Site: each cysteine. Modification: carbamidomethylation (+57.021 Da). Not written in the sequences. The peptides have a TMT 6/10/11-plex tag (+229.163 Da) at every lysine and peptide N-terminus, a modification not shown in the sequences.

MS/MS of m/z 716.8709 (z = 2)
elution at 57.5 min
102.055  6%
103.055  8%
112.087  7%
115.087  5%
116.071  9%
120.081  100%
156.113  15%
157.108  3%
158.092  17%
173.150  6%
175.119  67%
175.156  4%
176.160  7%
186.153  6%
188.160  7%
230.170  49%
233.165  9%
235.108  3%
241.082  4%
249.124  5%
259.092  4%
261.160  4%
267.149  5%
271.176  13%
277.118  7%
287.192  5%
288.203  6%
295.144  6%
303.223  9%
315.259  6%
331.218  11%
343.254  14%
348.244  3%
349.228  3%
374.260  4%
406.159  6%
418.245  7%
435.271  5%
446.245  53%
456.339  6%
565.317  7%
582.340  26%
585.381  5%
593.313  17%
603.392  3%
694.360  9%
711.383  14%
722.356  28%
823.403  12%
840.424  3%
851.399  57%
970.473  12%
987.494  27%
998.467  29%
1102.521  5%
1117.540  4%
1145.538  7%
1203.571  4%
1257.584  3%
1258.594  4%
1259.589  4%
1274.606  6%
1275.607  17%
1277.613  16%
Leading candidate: TDFEEFFLR
Assignment confidence: confident
Mods: only the fixed ones
Elemental formula: C65[13C]4H98N13[15N]O19
Monoisotopic mass: 1431.7237 Da
Precursor mass error: +2.5 ppm
Share of listed intensity explained: 79%
Protein's organism: Mus musculus
Observed mass: 1431.727 Da
Fragment annotation:
175.119 → y1
288.203 → y2
435.271 → y3
582.340 → y4
711.383 → y5
840.424 → y6
987.494 → y7
1102.521 → y8
331.218 → b1
446.245 → b2
593.313 → b3
722.356 → b4
851.399 → b5
998.467 → b6
1145.538 → b7
157.108 → y1-H2O
158.092 → y1-NH3
271.176 → y2-NH3
694.360 → y5-NH3
823.403 → y6-NH3
970.473 → y7-NH3
303.223 → a1
565.317 → a3
1117.540 → a7
233.165 → int FL-CO
241.082 → int EE-H2O
249.124 → int FE-CO
259.092 → int EE
261.160 → int FL
267.149 → int FF-CO
277.118 → int FE
295.144 → int FF
406.159 → int FEE
102.055 → imm. E
112.087 → imm. R-NH3
120.081 → imm. F
230.170 → tag ion

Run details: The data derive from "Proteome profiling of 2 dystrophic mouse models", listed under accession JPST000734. The sample comes from Mus musculus. Sample details: strain: C57BL/6 background; material: tibialis anterior muscle; health: mixed: healthy and Duchenne muscular dystrophy models; multiplexed genotypes: wild type, mdx, mdx52 (3 mice each); fraction: IEF fraction 23. The digest was prepared with trypsin. For these measurements the instrument was Q Exactive and fragmentation was done by HCD.